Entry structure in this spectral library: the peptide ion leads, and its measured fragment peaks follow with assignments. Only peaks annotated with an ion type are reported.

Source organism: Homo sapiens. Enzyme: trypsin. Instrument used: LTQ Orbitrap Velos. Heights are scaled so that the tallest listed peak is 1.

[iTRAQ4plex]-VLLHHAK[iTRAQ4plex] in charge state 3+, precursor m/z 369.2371
110.070[1.00] (imm H)
181.107[0.05] (internal HA-CO)
209.102[0.08] (internal HA)
216.181[0.03] (a1)
244.176[0.11] (b1)
250.157[0.69] (y3++)
291.213[0.45] (y1)
318.686[0.07] (y4++)
357.259[0.35] (b2)
362.249[0.89] (y2)
372.733[0.03] (b5++)
442.348[0.16] (a3)
470.342[0.52] (b3)
499.307[0.22] (y3)
579.406[0.12] (a4)
607.400[0.08] (b4)
636.365[0.02] (y4)
Confidence: 0.90

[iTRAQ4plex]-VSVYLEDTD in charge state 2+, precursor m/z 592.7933
102.055[0.09] (imm E)
134.045[0.12] (y1)
136.076[0.25] (imm Y)
145.108[0.21] (intact tag)
215.139[0.08] (internal LE-CO)
216.183[0.08] (a1)
217.082[0.28] (y2-H2O)
227.066[0.14] (internal ED-H2O)
235.093[0.21] (y2)
243.134[0.07] (internal LE)
244.178[0.18] (b1)
245.077[0.15] (internal ED)
313.200[0.14] (b2-H2O)
331.210[0.39] (b2)
332.109[0.14] (y3-H2O)
402.283[0.38] (a3)
412.268[0.38] (b3-H2O)
430.279[1.00] (b3)
706.427[0.06] (b5)
Confidence: 0.99